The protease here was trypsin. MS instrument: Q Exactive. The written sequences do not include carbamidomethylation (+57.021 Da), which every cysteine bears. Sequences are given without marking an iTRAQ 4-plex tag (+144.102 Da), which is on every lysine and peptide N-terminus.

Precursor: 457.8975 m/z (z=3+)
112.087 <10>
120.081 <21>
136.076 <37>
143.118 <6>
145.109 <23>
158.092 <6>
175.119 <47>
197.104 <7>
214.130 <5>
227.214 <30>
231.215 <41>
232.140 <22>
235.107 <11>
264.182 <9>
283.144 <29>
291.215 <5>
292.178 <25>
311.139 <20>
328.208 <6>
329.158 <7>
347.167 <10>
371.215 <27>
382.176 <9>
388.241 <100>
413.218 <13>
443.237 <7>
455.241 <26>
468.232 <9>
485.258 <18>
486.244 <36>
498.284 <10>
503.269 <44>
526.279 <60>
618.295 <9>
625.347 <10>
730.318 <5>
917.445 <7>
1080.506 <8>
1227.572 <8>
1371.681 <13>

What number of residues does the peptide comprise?
It has 10 residues.

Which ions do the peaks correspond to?
imm. R-17: 112.09
imm. F: 120.08
imm. Y: 136.08
whole tag: 145.11
y1-17: 158.09
y1: 175.12
int(GR): 214.13
int(YA): 235.11
a1: 264.18
b1: 292.18
int(N(+0.98)GR): 329.16
y3-17: 371.22
y3: 388.24
b2: 455.24
y4-18: 485.26
y4-17: 486.24
a3: 498.28
y4: 503.27
b3: 526.28
y5: 618.30
b4: 625.35
y6-17: 730.32
y8: 917.45
y9: 1080.51
precursor: 1371.68

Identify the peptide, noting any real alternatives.
FYAVEDN(+0.98)GRR
Match probability: 99%
Could also be: n/a

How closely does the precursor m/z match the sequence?
Referenced to the computed m/z of 457.8973, the error is +0.4 ppm.